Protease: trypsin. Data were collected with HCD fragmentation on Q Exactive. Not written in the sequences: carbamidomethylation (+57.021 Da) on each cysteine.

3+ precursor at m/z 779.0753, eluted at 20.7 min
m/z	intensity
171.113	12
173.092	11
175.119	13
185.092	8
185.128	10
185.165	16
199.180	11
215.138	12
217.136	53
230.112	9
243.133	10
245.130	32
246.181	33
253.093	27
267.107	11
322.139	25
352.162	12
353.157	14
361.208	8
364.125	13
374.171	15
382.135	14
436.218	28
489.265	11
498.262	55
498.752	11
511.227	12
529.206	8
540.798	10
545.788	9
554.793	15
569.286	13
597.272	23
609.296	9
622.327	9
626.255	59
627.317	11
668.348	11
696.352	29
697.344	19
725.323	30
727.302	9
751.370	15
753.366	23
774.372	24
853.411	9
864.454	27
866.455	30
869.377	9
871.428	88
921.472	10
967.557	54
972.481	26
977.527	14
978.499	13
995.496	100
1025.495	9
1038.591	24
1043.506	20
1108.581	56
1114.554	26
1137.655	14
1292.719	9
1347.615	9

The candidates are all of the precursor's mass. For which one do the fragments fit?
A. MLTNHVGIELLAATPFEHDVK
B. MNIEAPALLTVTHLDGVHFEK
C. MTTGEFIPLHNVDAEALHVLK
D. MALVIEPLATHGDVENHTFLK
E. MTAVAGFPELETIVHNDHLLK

The answer is A. Matched b and y ions: 19 for A, 0 for B, 0 for C, 0 for D and 0 for E.

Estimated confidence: 99%
Fragment assignments: 171.113 -> int. GI; 173.092 -> int. AT; 185.128 -> int. LA; 215.138 -> int. LT; 217.136 -> a2; 243.133 -> int. IE; 245.130 -> b2; 246.181 -> y2; 253.093 -> int. HD; 267.107 -> int. EH; 352.162 -> int. HDV; 353.157 -> int. TNH; 361.208 -> y3; 364.125 -> int. EHD-H2O; 374.171 -> int. PFE; 382.135 -> int. EHD; 436.218 -> y7++; 498.262 -> y4; 511.227 -> int. PFEH; 529.206 -> int. FEHD; 545.788 -> b10-H2O++; 554.793 -> b10++; 569.286 -> a5; 597.272 -> b5; 609.296 -> y5-H2O; 626.255 -> int. PFEHD; 627.317 -> y5; 696.352 -> b6; 725.323 -> int. PFEHDV; 753.366 -> b7; 774.372 -> y6; 853.411 -> y7-H2O; 866.455 -> b8; 871.428 -> y7; 972.481 -> y8; 995.496 -> b9; 1025.495 -> y9-H2O; 1043.506 -> y9; 1108.581 -> b10; 1114.554 -> y10; 1292.719 -> b12